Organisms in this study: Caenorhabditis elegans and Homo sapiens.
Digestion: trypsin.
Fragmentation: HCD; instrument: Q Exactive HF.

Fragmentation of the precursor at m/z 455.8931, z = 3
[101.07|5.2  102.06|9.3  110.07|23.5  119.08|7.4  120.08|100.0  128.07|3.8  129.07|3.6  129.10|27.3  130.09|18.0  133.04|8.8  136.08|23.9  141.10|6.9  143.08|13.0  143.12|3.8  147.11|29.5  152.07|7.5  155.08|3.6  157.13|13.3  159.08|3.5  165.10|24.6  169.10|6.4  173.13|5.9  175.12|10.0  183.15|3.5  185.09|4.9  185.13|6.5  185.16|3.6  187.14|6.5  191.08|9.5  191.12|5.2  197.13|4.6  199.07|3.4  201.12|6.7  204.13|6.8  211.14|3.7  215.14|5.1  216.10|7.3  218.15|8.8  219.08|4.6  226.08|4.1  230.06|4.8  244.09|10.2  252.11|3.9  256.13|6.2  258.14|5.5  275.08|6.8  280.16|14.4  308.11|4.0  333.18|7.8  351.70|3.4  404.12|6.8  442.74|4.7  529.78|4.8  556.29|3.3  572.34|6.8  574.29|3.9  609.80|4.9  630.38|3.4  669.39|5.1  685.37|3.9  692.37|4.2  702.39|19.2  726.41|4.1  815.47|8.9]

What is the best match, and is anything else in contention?
1) FC(+57.02)NEIGNRVEK (prob. 99%)

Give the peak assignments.
120.08,immonium F
147.11,y1
129.10,y1-H2O
702.39,y6
130.09,y1-NH3
102.06,immonium E
815.47,y7
133.04,immonium C(cam)
404.12,internal C(+57.02)NE
258.14,y2-H2O
609.80,y10 2+
529.78,y9 2+
308.11,b2
685.37,y6-NH3
351.70,y6 2+

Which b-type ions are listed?
b2.